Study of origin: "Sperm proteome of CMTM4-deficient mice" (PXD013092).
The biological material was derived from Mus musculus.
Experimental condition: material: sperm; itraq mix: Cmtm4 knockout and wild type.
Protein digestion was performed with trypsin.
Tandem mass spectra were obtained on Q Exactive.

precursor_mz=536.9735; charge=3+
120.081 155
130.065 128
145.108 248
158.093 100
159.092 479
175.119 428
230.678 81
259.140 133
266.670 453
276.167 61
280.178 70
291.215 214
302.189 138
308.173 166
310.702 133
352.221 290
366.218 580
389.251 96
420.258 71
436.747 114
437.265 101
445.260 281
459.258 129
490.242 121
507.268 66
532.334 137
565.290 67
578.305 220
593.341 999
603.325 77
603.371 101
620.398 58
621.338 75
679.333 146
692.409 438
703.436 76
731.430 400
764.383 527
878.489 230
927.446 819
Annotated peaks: y1 +R 175.119 | y2 +T 276.167 | y3 +I 389.251 | y5 +GF 593.341 | y6 +V 692.409 | y7 +W 878.489 | b2 +[iTRAQ4plex]-K[iTRAQ4plex]D 532.334 | b2++ 266.670 | b3 +A 603.371 | b3++ 302.189 | b4 +Q 731.430 | b4++ 366.218 | b5++ +W 459.258 | y1-NH3 158.093 | y2-NH3 259.140 | a4 703.436 | WVGF internal 490.242 | immonium F 120.081 | immonium W 159.092 | intact tag 145.108
Best candidate: [iTRAQ4plex]-K[iTRAQ4plex]DAQWVGFITR - firm
Formula: C69[13C]6H117N19[15N]2O18; Mass error: -2.5 ppm; Bond coverage: 8 of 10; Taxon: Mus musculus; Precursor neutral mass: 1607.899 Da